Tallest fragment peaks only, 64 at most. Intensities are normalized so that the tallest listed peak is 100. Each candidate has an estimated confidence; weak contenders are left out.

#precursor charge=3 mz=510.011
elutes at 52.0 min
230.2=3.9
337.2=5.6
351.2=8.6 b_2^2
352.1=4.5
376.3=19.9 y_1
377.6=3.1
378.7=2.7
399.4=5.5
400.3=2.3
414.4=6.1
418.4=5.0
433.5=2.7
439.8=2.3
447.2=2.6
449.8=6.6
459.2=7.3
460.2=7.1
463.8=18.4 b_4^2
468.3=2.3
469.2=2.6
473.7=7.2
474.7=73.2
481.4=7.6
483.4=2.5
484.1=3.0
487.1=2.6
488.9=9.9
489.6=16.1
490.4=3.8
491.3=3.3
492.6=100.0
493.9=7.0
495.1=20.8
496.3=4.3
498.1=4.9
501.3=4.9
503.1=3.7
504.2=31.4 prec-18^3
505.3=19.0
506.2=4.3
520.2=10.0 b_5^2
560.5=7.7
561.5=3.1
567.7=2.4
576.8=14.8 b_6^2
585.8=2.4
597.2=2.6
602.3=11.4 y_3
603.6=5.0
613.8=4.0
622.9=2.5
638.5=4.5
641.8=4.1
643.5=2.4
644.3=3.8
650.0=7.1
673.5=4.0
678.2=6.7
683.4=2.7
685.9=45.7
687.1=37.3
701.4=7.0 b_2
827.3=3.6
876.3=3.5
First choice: (+229.16)-K(+229.16)NPQIIK(+229.16), probability 75% / (+229.16)-K(+229.16)NPQLLK(+229.16), probability 20%
The I/L forms fit the peaks equally well.

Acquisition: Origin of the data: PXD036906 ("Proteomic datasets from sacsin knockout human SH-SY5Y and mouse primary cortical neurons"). Sample: Mus musculus. Digest: trypsin. Tandem mass spectra were obtained by CID. The fragment scans are low resolution (about ±0.5 m/z).